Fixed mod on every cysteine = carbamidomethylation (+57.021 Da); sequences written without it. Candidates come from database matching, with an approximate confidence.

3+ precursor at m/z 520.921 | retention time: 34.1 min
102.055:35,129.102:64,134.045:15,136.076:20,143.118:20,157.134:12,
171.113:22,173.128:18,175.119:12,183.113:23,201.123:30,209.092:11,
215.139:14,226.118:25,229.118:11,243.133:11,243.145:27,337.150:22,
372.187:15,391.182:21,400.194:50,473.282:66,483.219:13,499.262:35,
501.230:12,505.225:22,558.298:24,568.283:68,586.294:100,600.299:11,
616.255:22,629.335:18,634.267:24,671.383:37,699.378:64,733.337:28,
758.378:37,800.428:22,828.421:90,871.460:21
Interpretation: RNEVSLEVENKED
Conf.: confident
Modified residues: none; Molecular formula: C63H105N19O27; Intensity explained: 69%; Cleavages seen: 9 of 12; Order not shown by the fragments: R1-E3, K11-E12
Fragment matches: 102.055 = imm E, 134.045 = y1, 173.128 = internal SL-28, 183.113 = internal SL-18, 201.123 = internal SL, 215.139 = internal LE-28, 229.118 = internal EV, 243.133 = internal LE, 243.145 = internal NK, 372.187 = internal ENK, 391.182 = y3, 400.194 = b3, 499.262 = b4, 501.230 = internal ENKE, 505.225 = y4, 558.298 = a5, 568.283 = b5-18, 586.294 = b5, 616.255 = y5-18, 634.267 = y5, 671.383 = a6, 699.378 = b6, 733.337 = y6, 800.428 = a7, 828.421 = b7

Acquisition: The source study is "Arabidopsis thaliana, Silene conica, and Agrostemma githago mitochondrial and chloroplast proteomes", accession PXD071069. Sample details: organism: Arabidopsis thaliana; strain: Col-0; material: purified chloroplasts from rosette leaves; time: about 9 weeks after sowing; medium: potting mix, short day (10 h light); extract: PreOmics iST lysis, S-trap tryptic digest. The digestion used trypsin. How were the spectra acquired? On Q Exactive HF, using HCD.